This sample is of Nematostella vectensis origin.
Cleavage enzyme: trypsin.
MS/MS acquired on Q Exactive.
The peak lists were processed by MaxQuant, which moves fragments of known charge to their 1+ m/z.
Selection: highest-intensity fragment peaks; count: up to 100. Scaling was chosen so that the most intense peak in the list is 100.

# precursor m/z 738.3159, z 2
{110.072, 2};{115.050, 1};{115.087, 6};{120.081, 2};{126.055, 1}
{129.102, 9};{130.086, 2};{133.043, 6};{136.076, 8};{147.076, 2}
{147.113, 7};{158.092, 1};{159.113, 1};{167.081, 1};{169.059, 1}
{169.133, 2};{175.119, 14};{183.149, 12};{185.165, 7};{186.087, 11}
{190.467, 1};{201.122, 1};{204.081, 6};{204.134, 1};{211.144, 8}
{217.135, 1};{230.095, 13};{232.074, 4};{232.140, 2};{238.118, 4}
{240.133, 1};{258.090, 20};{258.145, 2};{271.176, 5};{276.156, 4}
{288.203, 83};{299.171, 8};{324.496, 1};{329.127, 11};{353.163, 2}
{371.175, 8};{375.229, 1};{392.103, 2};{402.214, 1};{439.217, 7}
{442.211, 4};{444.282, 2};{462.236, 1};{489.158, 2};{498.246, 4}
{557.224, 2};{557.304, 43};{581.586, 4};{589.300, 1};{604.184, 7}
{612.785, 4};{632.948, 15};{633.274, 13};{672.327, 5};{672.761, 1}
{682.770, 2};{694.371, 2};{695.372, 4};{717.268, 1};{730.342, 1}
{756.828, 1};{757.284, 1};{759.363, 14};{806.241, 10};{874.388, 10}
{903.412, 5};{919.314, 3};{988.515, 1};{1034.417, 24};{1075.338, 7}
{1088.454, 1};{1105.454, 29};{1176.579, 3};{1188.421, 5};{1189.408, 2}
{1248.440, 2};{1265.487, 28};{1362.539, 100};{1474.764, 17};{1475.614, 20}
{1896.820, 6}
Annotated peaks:
1362.539  y12
288.203  y2
557.304  y5
1105.454  y10
1265.487  y11
1034.417  y9
258.090  internal PC[+57.0215]
1475.614  precursor
759.363  y7
175.119  y1
230.095  internal PC[+57.0215]-CO
183.149  a2
329.127  internal PC[+57.0215]A
874.388  y8
211.144  b2
371.175  b3
604.184  internal PC[+57.0215]AC[+57.0215]D
204.081  internal C[+57.0215]A-CO
133.043  immonium C(cam)
1188.421  b11
672.327  y6
271.176  y2-NH3
232.074  internal C[+57.0215]A
442.211  b4
489.158  internal PC[+57.0215]AC[+57.0215]
392.103  internal C[+57.0215]AC[+57.0215]
353.163  b3-H2O
158.092  y1-NH3
672.761  y12-H2O++
717.268  b6
Proposed peptide: IPC[+57.0215]AC[+57.0215]DSDGPDIR - confident
Mass error: -0.6 ppm
Neutral mass: 1474.617 Da
Stretches of unproven order: G9-D11